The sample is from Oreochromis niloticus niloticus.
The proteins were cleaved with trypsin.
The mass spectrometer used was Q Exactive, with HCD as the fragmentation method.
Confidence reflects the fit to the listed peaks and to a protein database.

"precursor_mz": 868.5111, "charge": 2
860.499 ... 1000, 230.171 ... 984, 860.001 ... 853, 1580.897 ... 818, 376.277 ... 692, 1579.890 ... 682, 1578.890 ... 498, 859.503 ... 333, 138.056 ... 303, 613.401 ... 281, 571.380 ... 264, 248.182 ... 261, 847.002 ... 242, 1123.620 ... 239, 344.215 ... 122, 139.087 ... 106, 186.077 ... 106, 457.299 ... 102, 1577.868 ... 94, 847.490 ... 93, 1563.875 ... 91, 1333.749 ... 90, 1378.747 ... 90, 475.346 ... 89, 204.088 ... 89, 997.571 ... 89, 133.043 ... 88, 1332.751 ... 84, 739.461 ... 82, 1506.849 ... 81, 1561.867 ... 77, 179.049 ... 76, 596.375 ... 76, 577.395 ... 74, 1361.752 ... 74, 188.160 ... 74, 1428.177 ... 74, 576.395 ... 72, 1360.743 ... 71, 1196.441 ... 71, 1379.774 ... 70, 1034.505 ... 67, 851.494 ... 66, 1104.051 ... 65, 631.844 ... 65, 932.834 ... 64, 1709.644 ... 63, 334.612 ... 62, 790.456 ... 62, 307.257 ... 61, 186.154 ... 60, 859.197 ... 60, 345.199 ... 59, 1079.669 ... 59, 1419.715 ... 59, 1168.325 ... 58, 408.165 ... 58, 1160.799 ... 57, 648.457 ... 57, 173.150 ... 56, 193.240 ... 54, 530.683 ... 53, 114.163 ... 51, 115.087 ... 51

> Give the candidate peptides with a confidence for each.
(tmt)-NLRPGTEYTVK(tmt) (high)

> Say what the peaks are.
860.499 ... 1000 p-17^2 isotope, 230.171 ... 984 cleaved tag, 860.001 ... 853 p-17^2, 1580.897 ... 818 ?, 376.277 ... 692 y1, 1579.890 ... 682 ?, 1578.890 ... 498 ?, 859.503 ... 333 p-18^2, 138.056 ... 303 ?, 613.401 ... 281 b3, 571.380 ... 264 ?, 248.182 ... 261 ?, 847.002 ... 242 ?, 1123.620 ... 239 y8, 344.215 ... 122 b1, 139.087 ... 106 ?, 186.077 ... 106 ?, 457.299 ... 102 b2, 1577.868 ... 94 ?, 847.490 ... 93 ?, 1563.875 ... 91 ?, 1333.749 ... 90 a10 isotope, 1378.747 ... 90 ?, 475.346 ... 89 y2, 204.088 ... 89 ?, 997.571 ... 89 b7, 133.043 ... 88 ?, 1332.751 ... 84 a10, 739.461 ... 82 y4, 1506.849 ... 81 ?, 1561.867 ... 77 ?, 179.049 ... 76 ?, 596.375 ... 76 b3-17, 577.395 ... 74 ?, 1361.752 ... 74 b10 isotope, 188.160 ... 74 ?, 1428.177 ... 74 ?, 576.395 ... 72 y3, 1360.743 ... 71 b10, 1196.441 ... 71 ?, 1379.774 ... 70 ?, 1034.505 ... 67 ?, 851.494 ... 66 b6-17, 1104.051 ... 65 ?, 631.844 ... 65 y9-17^2, 932.834 ... 64 ?, 1709.644 ... 63 ?, 334.612 ... 62 ?, 790.456 ... 62 ?, 307.257 ... 61 ?, 186.154 ... 60 ?, 859.197 ... 60 ?, 345.199 ... 59 ?, 1079.669 ... 59 ?, 1419.715 ... 59 ?, 1168.325 ... 58 ?, 408.165 ... 58 ?, 1160.799 ... 57 ?, 648.457 ... 57 ?, 173.150 ... 56 ?, 193.240 ... 54 ?, 530.683 ... 53 ?, 114.163 ... 51 ?, 115.087 ... 51 ?